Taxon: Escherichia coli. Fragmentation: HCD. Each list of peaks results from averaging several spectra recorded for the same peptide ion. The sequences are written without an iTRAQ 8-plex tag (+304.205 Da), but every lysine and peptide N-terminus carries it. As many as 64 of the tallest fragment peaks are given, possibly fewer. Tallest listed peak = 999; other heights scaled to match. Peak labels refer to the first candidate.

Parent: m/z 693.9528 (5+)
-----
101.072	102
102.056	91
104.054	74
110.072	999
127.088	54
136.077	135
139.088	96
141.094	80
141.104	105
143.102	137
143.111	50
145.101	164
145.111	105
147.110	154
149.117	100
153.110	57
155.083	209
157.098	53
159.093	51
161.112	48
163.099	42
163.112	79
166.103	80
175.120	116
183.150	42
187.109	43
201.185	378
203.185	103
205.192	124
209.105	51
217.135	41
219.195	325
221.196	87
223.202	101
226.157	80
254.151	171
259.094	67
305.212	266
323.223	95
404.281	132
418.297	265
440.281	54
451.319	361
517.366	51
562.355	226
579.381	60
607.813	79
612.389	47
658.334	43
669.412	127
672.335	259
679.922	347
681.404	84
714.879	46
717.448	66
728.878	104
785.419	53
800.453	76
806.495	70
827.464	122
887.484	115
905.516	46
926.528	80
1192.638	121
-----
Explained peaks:
* 175.120 = y1
* 612.389 = y5
* 669.412 = y6
* 800.453 = y7
* 887.484 = y8
* 1192.638 = y11
* 404.281 = b1
* 517.366 = b2
* 717.448 = b4
* 905.516 = b6
* 607.813 = b9 2+
* 672.335 = b10 2+
* 728.878 = b11 2+
* 785.419 = b12 2+
* 101.072 = Imm-Q
* 102.056 = Imm-E
* 104.054 = Imm-M
* 110.072 = Imm-H
* 305.212 = tag ion
Ranked matches:
#1 VLAEMGHGDEIIFSDAHFPAHSMGPQVIR: firm
Theoretical neutral mass: 3464.7276 Da
Explained intensity: 36%
Bond coverage: 14 of 28
Protein match: L-fucose mutarotase (fucU, P0AEN8)
Order taken from the database: A3-E4, M5-G6, H7-D9, F13-F18, P19-H21, P25-I28